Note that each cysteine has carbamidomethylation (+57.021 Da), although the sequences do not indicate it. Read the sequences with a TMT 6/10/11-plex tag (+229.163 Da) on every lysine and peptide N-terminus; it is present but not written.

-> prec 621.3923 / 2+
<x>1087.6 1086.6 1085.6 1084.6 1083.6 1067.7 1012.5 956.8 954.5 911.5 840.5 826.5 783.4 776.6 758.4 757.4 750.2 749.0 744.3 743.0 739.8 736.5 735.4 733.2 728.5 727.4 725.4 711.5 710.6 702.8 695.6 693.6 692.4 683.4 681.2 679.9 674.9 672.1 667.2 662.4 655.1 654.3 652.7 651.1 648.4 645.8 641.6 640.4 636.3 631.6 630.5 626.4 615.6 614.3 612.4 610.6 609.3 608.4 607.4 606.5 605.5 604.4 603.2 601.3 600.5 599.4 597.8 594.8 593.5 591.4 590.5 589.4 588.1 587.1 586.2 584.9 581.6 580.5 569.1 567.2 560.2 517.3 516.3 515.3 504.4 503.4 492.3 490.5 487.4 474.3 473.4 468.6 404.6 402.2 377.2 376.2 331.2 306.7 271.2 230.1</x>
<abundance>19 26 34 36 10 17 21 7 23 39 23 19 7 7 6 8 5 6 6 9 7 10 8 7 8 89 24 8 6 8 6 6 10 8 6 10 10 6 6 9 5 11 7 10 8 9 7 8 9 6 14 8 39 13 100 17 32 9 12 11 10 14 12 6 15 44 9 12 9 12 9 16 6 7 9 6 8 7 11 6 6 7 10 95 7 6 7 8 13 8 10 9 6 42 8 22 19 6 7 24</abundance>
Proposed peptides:
1) TALPLTQLR (prob. 0.99)
Calculated mass: 1240.7706 Da; Mass error: -0.5 ppm; Cleavages seen: 8 of 8; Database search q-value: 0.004; Source protein: Cytoplasmic dynein 1 heavy chain 1 (DYNC1H1, Q14204); Species: Homo sapiens; Precursor neutral mass: 1240.770 Da; Order taken from the database: none
Peak assignments: [(271.2, "y2-NH3"), (331.2, "b1"), (402.2, "b2"), (487.4, "a3"), (515.3, "b3"), (516.3, "b3 iso1"), (630.5, "y5"), (631.6, "y5 iso1"), (725.4, "b5"), (727.4, "y6"), (728.5, "y6 iso1"), (826.5, "b6"), (840.5, "y7"), (911.5, "y8"), (954.5, "b7"), (1067.7, "b8")]

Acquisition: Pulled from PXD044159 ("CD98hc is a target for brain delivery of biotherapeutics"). The sample was taken from Homo sapiens. Protease: trypsin. Fragmentation by CID; spectra measured on Orbitrap Fusion. MS2 resolution: low (0.5 m/z tolerance).